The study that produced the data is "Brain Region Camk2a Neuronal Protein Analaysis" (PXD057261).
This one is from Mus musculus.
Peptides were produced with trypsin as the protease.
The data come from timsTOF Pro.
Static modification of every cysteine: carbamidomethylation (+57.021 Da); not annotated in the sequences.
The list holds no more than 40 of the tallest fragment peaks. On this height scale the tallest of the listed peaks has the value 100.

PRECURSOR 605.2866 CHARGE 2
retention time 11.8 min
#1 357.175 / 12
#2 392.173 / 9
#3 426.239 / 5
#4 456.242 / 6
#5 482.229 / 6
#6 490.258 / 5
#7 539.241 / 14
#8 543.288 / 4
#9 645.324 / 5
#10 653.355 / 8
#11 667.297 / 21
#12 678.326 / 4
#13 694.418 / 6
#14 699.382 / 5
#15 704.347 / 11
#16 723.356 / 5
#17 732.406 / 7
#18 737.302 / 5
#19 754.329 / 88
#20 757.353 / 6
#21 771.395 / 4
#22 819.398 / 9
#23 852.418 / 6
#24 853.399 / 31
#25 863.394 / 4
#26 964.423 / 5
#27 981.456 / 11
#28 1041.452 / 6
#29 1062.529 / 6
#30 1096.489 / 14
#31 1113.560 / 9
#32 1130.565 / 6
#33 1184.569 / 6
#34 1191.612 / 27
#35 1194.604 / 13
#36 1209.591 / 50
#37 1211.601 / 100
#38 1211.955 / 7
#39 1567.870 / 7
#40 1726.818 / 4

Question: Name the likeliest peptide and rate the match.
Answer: LDQVSQFGCR
Confidence: 99%

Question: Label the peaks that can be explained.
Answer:
* 357.175 = b3
* 392.173 = y3
* 456.242 = b4
* 482.229 = y8-H2O²⁺
* 539.241 = y4
* 543.288 = b5
* 667.297 = y5
* 737.302 = y6-NH3
* 754.329 = y6
* 853.399 = y7
* 964.423 = y8-NH3
* 981.456 = y8
* 1096.489 = y9